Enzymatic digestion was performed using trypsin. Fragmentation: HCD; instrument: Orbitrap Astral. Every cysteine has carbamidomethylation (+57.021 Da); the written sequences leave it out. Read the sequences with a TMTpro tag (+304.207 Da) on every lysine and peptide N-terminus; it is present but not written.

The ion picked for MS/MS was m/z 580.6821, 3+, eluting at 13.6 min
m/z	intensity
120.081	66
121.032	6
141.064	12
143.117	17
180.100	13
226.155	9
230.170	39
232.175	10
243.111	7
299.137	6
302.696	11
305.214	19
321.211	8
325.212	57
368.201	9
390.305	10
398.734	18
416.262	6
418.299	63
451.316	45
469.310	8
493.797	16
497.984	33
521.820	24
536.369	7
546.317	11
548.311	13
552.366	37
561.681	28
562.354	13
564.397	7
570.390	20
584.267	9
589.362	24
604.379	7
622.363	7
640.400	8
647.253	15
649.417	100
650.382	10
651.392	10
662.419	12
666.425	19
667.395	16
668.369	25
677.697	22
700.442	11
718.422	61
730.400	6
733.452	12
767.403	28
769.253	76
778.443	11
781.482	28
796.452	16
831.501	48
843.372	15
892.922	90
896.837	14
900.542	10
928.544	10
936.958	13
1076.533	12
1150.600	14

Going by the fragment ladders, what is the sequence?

The precursor, m/z 580.6821 with charge state 3+, has neutral mass 1739.024 Da.

For the y series, read from the C-terminus and start from water plus a proton (19.018):
y1 451.316: +432.298 = K(+304.21)
y2 552.366: +101.050 = T
y3 649.417: +97.051 = P
y4 796.452: +147.035 = M(+15.99)
Mass difference, last y ion to MH+: 943.58 = a stretch that the mass alone does not identify

b ladder as read from the N-terminus, with a proton (1.007) as the base:
b1 418.299: +417.292 = L/I with the terminal +304.21
b2 604.379: +186.080 = W
b3 718.422: +114.043 = N
b4 831.501: +113.079 = L/I

Joining the ladders at b 831.501 and y 796.452: 113.09 = L/I

Assigned peptide LWNLLM(ox)PTK, theoretical mass 1739.030 Da. The masses do not tell L from I, so that choice is not read from the ladders.

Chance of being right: 0.99
Peak identities: 305.214 intact tag; 325.212 y3++; 390.305 a1; 398.734 y4++; 418.299 b1; 451.316 y1; 552.366 y2; 604.379 b2; 649.417 y3; 718.422 b3; 778.443 y4-H2O; 796.452 y4; 831.501 b4